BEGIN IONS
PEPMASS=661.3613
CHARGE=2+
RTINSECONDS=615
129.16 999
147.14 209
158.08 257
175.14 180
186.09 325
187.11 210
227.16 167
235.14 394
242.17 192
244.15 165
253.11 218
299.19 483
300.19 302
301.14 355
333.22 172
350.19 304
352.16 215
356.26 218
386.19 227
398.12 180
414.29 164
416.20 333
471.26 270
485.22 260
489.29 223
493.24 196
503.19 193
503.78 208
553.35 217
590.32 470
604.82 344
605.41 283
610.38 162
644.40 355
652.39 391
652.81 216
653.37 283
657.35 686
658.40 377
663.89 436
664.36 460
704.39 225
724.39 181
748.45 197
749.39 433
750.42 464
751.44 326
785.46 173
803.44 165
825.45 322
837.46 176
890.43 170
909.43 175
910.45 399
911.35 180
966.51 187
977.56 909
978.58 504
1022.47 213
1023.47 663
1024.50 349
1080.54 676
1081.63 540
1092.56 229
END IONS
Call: IKNEINSQFTK
Conf.: 0.99
PTMs: none
Formula: C58H96N16O19
Precursor mass error: +3.2 ppm
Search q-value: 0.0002
Species: Nitrosopumilus maritimus
Measured neutral mass: 1320.708 Da
What each peak is: 129.16: y1-H2O; 147.14: y1; 242.17: b2; 356.26: b3; 485.22: b4; 604.82: y10²⁺; 610.38: y5; 652.39: precursor-H2O²⁺; 724.39: y6; 837.46: y7; 909.43: b8-H2O; 966.51: y8; 1080.54: y9; 1081.63: y9 13C

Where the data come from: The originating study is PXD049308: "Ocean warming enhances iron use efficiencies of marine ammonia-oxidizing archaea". Sample source (organism): Nitrosopumilus maritimus SCM1. The study asks how growth temperature and iron availability interact to shape iron requirements and iron use efficiency in the marine ammonia-oxidizing archaeon Nitrosopumilus maritimus SCM1. Cultures were grown at 23, 27 and 32 °C under low-iron (250 nM) and high-iron (1.25 µM) conditions, and whole-cell proteomes were compared. The sample: strain: SCM1; material: whole cells; medium: trace metal clean medium with 1 mM ammonia. Digested with trypsin. Acquired on Orbitrap Fusion. Expect fragment mass errors of up to 0.5 m/z.